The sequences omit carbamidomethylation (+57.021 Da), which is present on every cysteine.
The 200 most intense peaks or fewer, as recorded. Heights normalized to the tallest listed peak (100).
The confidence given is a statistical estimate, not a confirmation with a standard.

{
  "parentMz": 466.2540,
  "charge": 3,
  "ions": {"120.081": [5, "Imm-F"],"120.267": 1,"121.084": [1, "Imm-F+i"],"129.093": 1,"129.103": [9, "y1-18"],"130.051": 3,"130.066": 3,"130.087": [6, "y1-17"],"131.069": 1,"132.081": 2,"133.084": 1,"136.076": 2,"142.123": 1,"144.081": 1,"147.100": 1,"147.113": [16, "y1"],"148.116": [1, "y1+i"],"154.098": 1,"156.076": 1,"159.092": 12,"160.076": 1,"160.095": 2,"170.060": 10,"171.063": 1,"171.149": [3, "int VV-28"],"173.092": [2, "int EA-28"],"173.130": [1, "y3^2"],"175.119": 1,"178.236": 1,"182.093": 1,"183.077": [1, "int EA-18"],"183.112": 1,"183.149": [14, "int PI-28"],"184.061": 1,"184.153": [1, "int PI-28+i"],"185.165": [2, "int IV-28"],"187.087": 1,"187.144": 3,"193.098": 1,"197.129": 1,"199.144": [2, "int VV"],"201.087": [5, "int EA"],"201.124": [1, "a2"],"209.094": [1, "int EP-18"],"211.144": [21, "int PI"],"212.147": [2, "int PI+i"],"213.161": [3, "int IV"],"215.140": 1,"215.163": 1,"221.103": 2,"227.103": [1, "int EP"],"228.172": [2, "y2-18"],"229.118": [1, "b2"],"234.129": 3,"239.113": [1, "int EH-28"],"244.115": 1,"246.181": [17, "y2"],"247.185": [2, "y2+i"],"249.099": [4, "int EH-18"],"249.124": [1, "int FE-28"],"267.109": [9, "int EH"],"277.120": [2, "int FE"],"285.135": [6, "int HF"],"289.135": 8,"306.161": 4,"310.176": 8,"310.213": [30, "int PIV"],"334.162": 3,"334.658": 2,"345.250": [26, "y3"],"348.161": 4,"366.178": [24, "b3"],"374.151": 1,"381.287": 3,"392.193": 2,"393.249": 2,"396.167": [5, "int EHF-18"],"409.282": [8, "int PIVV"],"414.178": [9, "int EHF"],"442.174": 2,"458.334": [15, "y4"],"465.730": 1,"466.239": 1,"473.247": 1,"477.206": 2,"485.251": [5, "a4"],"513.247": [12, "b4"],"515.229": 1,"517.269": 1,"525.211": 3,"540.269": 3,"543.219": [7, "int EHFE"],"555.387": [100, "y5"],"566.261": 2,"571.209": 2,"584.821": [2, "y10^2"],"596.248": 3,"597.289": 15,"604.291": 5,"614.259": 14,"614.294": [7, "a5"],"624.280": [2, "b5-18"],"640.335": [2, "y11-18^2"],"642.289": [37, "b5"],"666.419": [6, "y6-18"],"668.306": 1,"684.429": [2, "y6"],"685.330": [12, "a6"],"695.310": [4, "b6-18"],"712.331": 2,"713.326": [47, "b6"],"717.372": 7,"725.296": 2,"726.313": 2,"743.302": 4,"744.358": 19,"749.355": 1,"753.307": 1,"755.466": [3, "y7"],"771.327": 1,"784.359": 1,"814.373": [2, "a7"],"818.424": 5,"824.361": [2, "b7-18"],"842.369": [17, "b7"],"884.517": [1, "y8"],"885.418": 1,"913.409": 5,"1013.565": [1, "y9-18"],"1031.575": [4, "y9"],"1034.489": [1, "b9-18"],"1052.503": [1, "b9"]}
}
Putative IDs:
1. VEHFEAEPIVVK [secure, 99%]
Mods: none
Formula: C65H101N15O19
Calculated monoisotopic mass: 1395.7398 Da
Intensity explained: 72%
Bonds covered: 10 of 11
Protein match: Nesprin-1-like isoform X1 (LOC113497210, A0A7E5VVT2)
Position in protein: 13181-13192
Species: Trichoplusia ni
Stretches of unproven order: V1-E2

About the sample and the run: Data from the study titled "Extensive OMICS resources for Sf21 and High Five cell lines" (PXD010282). The study's record names Spodoptera frugiperda and Trichoplusia ni. Recorded for this sample: strain: High Five; material: cells; extract: tryptic peptides, high pH reversed-phase prefractionated; method: MaxQuant Andromeda peak list, HCD FTMS. Cleaved with trypsin. Note that fragments of known charge are reported as if singly charged.